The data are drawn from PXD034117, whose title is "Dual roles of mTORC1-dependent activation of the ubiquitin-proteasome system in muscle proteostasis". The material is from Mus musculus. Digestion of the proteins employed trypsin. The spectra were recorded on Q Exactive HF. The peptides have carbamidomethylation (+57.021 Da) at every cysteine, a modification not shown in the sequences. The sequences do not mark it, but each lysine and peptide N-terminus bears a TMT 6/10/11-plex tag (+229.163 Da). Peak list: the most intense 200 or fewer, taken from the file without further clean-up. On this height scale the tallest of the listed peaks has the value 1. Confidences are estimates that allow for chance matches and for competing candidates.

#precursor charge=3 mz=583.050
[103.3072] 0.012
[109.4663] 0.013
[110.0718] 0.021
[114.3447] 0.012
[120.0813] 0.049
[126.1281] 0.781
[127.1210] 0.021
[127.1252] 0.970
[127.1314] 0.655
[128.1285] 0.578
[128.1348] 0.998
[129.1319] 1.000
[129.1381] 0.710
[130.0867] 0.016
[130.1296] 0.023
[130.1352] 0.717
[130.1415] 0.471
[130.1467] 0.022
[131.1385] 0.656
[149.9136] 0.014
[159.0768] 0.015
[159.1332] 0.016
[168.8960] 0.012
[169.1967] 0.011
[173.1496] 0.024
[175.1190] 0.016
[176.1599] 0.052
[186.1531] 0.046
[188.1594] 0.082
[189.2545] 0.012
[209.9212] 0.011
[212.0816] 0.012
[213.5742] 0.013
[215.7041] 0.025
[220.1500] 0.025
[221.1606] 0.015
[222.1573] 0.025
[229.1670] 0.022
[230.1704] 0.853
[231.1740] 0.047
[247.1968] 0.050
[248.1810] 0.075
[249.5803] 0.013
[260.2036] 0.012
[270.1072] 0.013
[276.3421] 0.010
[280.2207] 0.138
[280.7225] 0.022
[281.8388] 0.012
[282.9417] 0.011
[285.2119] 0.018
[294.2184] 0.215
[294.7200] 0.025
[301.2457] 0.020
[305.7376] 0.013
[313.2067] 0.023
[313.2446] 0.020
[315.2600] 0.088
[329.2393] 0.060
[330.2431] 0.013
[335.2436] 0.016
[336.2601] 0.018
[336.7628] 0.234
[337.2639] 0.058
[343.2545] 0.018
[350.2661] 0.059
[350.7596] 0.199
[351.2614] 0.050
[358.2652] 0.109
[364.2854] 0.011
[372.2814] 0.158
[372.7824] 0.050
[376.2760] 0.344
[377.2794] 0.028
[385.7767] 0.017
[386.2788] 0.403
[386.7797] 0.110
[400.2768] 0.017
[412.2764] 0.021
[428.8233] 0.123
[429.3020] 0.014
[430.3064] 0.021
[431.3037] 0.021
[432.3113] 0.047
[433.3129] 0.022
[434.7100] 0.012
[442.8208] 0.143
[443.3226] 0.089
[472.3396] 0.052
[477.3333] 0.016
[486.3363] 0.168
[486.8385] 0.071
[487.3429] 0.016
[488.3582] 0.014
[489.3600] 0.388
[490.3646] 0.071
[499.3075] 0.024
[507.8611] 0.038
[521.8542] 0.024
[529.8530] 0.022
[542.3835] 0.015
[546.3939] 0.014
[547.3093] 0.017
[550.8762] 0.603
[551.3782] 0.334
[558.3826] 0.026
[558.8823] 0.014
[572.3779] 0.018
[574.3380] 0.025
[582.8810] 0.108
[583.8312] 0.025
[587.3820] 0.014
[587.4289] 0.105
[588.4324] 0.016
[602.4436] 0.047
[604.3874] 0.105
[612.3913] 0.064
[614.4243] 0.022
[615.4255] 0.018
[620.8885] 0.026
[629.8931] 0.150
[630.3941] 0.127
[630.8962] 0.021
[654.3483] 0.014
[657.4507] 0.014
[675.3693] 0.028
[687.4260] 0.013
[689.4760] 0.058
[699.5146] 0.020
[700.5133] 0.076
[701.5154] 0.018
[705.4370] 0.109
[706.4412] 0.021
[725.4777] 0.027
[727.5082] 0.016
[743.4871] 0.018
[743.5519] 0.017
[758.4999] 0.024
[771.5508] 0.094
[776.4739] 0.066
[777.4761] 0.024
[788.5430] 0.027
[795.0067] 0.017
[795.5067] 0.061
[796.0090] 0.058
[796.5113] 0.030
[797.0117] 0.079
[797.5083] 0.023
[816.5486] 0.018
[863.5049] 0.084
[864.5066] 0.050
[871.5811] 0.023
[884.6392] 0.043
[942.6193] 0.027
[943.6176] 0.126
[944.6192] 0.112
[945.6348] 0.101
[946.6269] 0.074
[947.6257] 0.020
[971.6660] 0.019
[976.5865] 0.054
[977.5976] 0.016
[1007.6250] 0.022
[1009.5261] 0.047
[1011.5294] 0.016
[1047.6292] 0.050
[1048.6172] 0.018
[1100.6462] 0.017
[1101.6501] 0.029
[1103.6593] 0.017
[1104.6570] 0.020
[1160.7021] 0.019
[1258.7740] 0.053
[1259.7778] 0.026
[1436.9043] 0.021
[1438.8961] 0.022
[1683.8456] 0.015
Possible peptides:
#1 KIALSATDLK 0.99
Theoretical neutral mass: 1746.1224 Da | Source protein: Myomesin-1 (Myom1, Q62234) | Protein positions: 1440-1449 | Precursor neutral mass: 1746.128 Da | Order not fixed by the main ion series: none
Peak annotations: reporter ion = 129.13 | reporter ion = 128.13 | reporter ion = 127.13 | intact tag = 230.17 | reporter ion = 126.13 | reporter ion = 130.14 | reporter ion = 129.14 | reporter ion = 131.14 | reporter ion = 127.13 | reporter ion = 128.13 | reporter ion = 130.14 | b3(2+) = 386.28 | y2 = 489.36 | y1 = 376.28 | b1(2+) = 294.22 | b2(2+) = 350.76 | b5(2+) = 486.34 | b8(2+) = 629.89 | b4(2+) = 442.82 | b8(2+) M+1 = 630.39 | b3(2+) M+1 = 386.78 | y4 = 705.44 | y1-18 = 358.27 | y3 = 604.39 | b1 = 587.43 | b3 = 771.55 | b4(2+) M+1 = 443.32 | y6 = 863.50 | b2 = 700.51 | b5(2+) M+1 = 486.84 | y2 M+1 = 490.36 | y5 = 776.47 | y7 = 976.59 | b8 = 1258.77 | y8 = 1047.63 | b2(2+) M+1 = 351.26 | y6 M+1 = 864.51 | intact tag M+1 = 231.17 | b4 = 884.64 | y1 M+1 = 377.28 | b8-18(2+) = 620.89 | b8 M+1 = 1259.78 | b1(2+) M+1 = 294.72 | b6(2+) = 521.85 | y5 M+1 = 777.48 | reporter ion = 130.13 | reporter ion = 130.15 | b8(2+) M+2 = 630.90 | y4 M+1 = 706.44 | reporter ion = 127.12 | y9 = 1160.70 | b5 = 971.67 | b7(2+) = 572.38 | b2 M+1 = 701.52 | a3 = 743.55 | b5-18(2+) = 477.33 | y7 M+1 = 977.60 | b1 M+1 = 588.43 | b5(2+) M+2 = 487.34 | internal-SA = 159.08 | y4-18 = 687.43